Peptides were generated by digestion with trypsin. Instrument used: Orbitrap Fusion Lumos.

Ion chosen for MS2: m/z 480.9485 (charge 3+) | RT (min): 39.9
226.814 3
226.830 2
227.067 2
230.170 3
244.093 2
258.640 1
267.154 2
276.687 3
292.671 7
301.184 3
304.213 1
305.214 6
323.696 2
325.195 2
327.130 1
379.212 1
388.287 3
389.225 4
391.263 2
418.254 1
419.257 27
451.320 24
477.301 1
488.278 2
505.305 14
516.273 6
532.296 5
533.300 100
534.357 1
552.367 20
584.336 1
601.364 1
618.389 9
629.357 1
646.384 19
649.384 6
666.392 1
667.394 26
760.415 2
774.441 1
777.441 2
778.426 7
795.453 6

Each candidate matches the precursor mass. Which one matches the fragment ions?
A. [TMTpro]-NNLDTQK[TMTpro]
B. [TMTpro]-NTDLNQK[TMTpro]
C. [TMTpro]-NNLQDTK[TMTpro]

C, sequence [TMTpro]-NNLQDTK[TMTpro]. Matched b and y ions by option: 5 for A, 2 for B and 9 for C.

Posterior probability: 0.99
Fragment matches: 244.093 -> QD internal, 276.687 -> y2++, 305.214 -> whole tag, 325.195 -> y3-H2O++, 389.225 -> y4-H2O++, 391.263 -> a1, 419.257 -> b1, 451.320 -> y1, 505.305 -> a2, 516.273 -> b2-NH3, 533.300 -> b2, 534.357 -> y2-H2O, 552.367 -> y2, 618.389 -> a3, 629.357 -> b3-NH3, 646.384 -> b3, 649.384 -> y3-H2O, 667.394 -> y3, 774.441 -> b4, 777.441 -> y4-H2O, 778.426 -> y4-NH3, 795.453 -> y4